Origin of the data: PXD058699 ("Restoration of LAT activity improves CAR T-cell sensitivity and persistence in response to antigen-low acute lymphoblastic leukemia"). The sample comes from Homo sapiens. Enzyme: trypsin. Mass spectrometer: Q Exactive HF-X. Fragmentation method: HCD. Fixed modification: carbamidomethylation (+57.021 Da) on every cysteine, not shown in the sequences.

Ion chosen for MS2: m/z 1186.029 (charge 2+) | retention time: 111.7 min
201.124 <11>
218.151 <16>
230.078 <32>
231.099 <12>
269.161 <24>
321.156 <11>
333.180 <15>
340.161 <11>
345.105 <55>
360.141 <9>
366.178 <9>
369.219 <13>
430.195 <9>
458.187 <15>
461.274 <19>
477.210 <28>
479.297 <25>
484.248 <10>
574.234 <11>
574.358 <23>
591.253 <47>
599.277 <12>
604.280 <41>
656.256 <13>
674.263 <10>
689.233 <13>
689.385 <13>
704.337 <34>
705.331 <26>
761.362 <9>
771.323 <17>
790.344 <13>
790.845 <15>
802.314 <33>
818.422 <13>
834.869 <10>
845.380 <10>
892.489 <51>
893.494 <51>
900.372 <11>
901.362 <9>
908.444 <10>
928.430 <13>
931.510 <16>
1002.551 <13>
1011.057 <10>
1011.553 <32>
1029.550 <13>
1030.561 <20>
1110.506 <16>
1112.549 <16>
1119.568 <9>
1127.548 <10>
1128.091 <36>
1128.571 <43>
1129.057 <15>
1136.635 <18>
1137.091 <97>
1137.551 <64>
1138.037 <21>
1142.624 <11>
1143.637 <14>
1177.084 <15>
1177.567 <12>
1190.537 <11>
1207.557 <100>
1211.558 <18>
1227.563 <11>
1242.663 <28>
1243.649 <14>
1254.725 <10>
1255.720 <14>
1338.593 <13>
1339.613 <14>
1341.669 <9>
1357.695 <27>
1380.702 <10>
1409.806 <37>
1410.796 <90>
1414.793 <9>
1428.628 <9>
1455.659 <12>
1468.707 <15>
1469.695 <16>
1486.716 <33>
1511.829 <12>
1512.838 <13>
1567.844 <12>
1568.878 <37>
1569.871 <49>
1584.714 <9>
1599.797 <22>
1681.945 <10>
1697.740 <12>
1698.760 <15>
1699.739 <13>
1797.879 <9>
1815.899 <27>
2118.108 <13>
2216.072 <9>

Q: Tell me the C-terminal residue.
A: Lysine, i.e. K.

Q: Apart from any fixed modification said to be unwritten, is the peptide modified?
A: Yes. Modification(s): phosphorylation on S11.

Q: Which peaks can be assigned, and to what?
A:
mz,ion
218.15,y2+ +AK
333.18,y3+ +D
461.27,y4+ +K
574.36,y5+ +L
689.39,y6+ +D
818.42,y7+ +E
931.51,y8+ +L
1227.56,y10+ +S[Phospho]E
1455.66,y12+ +DL
1584.71,y13+ +E
230.08,b2+ +ND
345.11,b3+ +D
458.19,b4+ +I
674.26,b6+ +SE
201.12,y2-NH3+
1242.66,y11-H3PO4+
1357.70,y12-H3PO4+
1486.72,y13-H3PO4+
1599.80,y14-H3PO4+
1815.90,y16-H3PO4+
908.44,y16-H3PO4++
656.26,b6-H2O+
1699.74,b15-H3PO4+
430.20,a4+

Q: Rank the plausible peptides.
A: NDDISELEDLS[Phospho]ELEDLKDAK
Confidence: confident
Lower-ranked matches: none